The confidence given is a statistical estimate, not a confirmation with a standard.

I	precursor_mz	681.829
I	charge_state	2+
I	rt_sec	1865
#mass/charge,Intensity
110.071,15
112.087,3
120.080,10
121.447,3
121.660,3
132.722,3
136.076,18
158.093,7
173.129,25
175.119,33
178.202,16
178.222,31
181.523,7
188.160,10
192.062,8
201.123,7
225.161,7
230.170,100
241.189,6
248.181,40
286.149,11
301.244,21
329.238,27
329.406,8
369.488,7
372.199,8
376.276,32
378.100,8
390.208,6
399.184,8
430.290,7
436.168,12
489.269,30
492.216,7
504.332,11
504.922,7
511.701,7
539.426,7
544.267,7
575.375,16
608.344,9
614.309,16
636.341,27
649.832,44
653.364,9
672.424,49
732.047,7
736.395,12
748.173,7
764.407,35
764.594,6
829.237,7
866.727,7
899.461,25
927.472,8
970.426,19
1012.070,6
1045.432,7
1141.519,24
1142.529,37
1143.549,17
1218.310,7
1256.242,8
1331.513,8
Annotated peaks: y1+ +R at 175.119 | b1+ +(tmt)-V at 329.238 | b2+ +C(cam) at 489.269 | b3+ +F at 636.341 | b4+ +Q at 764.407 | b5+ +Y at 927.472 | y1-NH3+ at 158.093 | y3-CH4SO+ at 372.199 | y7-CH4SO+ at 970.426 | a1+ at 301.244 | a3+ at 608.344 | a5+ at 899.461 | parent-CH4SO++ at 649.832 | int(C(cam)FQ) at 436.168 | immonium R-NH3 at 112.087 | immonium F at 120.080 | immonium Y at 136.076 | intact tag at 230.170
Top hit: (tmt)-VC(cam)FQYM(ox)NR
Reliability: 99%
Modifications: a TMT 6/10/11-plex tag on the N-terminus, carbamidomethylation on C2 and oxidation on M6 | Cleavages seen: 6 of 7 | Protein match: Protein-arginine deiminase type-2 (Padi2, Q08642) | Protein positions: 345-352 | Observed mass: 1361.643 Da | Order not shown by the fragments: M6-N7

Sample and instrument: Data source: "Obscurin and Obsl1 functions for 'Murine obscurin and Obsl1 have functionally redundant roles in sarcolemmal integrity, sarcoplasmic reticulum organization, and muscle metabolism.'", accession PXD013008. The sample under study is from Mus musculus. Sample details: run type: fraction series; material: soleus muscle. The enzyme used for digestion was trypsin. MS2 spectra: HCD, acquired on LTQ Orbitrap Elite.